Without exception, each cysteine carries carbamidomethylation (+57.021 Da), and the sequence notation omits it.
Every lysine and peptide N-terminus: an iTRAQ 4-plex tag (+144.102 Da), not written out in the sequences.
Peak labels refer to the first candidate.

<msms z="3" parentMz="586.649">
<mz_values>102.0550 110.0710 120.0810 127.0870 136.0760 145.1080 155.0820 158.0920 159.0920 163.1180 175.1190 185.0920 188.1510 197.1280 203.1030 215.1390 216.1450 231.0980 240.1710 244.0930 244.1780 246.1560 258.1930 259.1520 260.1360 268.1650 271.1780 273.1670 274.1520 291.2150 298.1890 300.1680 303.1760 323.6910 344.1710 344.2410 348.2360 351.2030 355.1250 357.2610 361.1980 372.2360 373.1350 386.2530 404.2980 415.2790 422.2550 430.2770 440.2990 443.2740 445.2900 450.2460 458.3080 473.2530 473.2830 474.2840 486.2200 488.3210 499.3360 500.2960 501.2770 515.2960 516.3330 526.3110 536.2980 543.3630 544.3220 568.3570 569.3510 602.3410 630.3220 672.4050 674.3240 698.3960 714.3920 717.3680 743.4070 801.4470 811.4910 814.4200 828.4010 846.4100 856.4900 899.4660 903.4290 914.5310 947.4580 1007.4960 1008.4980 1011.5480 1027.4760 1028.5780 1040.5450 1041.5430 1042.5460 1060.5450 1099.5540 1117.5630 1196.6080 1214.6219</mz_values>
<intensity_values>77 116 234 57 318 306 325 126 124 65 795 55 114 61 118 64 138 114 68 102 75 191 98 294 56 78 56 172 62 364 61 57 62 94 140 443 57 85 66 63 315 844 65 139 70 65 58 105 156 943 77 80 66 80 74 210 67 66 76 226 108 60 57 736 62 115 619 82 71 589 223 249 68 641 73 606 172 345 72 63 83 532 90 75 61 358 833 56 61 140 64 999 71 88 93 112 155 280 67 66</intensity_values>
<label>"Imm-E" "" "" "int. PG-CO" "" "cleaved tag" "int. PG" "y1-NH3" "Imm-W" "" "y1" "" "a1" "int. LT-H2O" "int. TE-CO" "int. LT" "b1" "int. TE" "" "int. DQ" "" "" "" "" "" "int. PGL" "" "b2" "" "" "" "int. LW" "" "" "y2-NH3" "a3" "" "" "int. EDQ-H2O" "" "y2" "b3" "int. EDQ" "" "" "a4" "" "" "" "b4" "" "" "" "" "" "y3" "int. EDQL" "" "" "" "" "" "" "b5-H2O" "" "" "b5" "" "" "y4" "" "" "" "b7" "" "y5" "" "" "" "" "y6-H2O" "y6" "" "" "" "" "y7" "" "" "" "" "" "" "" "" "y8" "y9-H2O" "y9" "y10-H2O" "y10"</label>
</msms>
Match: AGVATPGLTEDQLWR
Posterior probability: 99%
Other contenders: nothing close
Modified residues: only the fixed ones
Theoretical neutral mass: 1756.9230 Da
Cleavages seen: 14 of 14
Protein: Sideroflexin-3 (Sfxn3, Q91V61)

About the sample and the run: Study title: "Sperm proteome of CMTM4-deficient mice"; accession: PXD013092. Organism of origin: Mus musculus. The sample: material: sperm; itraq mix: Cmtm4 knockout and wild type. The protease used was trypsin. Spectra were acquired on Q Exactive.